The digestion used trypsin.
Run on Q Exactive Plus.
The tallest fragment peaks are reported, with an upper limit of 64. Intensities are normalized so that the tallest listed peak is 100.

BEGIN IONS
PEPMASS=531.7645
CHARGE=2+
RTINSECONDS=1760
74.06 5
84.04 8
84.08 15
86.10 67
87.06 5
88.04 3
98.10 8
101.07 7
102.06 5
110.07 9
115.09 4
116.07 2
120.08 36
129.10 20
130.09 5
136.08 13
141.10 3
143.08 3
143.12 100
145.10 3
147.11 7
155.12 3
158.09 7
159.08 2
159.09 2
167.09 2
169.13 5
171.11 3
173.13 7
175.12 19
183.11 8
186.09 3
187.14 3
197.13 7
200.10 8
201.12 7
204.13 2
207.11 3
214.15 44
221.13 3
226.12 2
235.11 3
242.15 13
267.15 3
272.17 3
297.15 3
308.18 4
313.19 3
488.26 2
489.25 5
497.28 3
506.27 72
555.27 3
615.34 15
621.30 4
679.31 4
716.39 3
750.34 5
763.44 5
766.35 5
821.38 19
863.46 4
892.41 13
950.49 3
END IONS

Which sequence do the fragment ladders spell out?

For precursor m/z 531.7645 and charge 2+: neutral mass 1061.514 Da.

From the C-terminus, the y series, with water plus one proton (19.018) as its origin:
y1 175.12: +156.10 = R
y(n) 506.27: +331.15 = a stretch of undetermined residues
y(n) 621.30: +115.03 = D
y(n) 750.34: +129.04 = E
y(n) 821.38: +71.04 = A
y(n) 892.41: +71.03 = A
Difference between MH+ and the last y ion: 170.11 = L/I with the terminal +57.02

We read the b series from the N-terminus, starting from a proton (1.007):
b1 171.11: +170.10 = L/I with the terminal +57.02
b2 242.15: +71.04 = A
b3 313.19: +71.04 = A

Sequence with mass gaps: (+57.02)-LAAED<gap 331.15>R. Each L may be isoleucine.

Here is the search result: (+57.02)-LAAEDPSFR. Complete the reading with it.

PSF accounts for the 331.15 gap (calc. 331.153).
Whole peptide: calculated 1061.514 Da, measured 1061.514.

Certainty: very likely
Assignments:
m/z 175.12: y1
m/z 506.27: y4
m/z 621.30: y5
m/z 750.34: y6
m/z 821.38: y7
m/z 892.41: y8
m/z 171.11: b1
m/z 242.15: b2
m/z 313.19: b3
m/z 158.09: y1-NH3
m/z 488.26: y4-H2O
m/z 489.25: y4-NH3
m/z 143.12: a1
m/z 214.15: a2
m/z 115.09: internal AA-CO
m/z 143.08: internal AA
m/z 207.11: internal SF-CO
m/z 235.11: internal SF
m/z 84.04: imm(E-H2O)
m/z 86.10: imm(L/I)
m/z 88.04: imm(D)
m/z 102.06: imm(E)
m/z 120.08: imm(F)